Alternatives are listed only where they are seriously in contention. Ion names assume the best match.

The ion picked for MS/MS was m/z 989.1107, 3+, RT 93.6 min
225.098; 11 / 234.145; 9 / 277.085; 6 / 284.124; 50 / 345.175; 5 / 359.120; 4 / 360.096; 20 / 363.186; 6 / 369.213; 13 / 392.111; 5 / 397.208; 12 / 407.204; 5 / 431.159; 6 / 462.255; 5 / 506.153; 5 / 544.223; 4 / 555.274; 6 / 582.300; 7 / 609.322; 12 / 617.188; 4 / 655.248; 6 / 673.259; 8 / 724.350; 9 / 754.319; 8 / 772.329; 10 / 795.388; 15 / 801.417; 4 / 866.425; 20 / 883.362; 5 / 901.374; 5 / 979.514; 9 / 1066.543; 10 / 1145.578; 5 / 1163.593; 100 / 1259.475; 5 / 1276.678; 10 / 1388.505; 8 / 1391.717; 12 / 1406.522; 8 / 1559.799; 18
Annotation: 1163.593 (y11) | 284.124 (internal PAD) | 866.425 (y8) | 1559.799 (y15) | 795.388 (y7) | 369.213 (internal PSLA) | 397.208 (internal PADL) | 609.322 (y5) | 1391.717 (y13) | 225.098 (b2) | 1276.678 (y12) | 1066.543 (y10) | 234.145 (y2) | 724.350 (y6) | 979.514 (y9) | 1388.505 (b12-H2O) | 1406.522 (b12) | 582.300 (y11 2+) | 363.186 (y3) | 555.274 (internal PSLAAD) | 462.255 (y4) | 345.175 (y3-H2O) | 1145.578 (y11-H2O) | 359.120 (internal END)
Best candidate: SHC[+47.9847]IAEVENDEMPADLPSLAADFVESK
Estimated probability: 75%

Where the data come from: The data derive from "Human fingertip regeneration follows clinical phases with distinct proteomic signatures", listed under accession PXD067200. Biological source: Homo sapiens. Conditions of this sample: material: wound fluid; clinical group: fingertip amputation wound; treatment: silicone finger cap. The proteins were cleaved with trypsin. The instrument in this experiment was Q Exactive HF.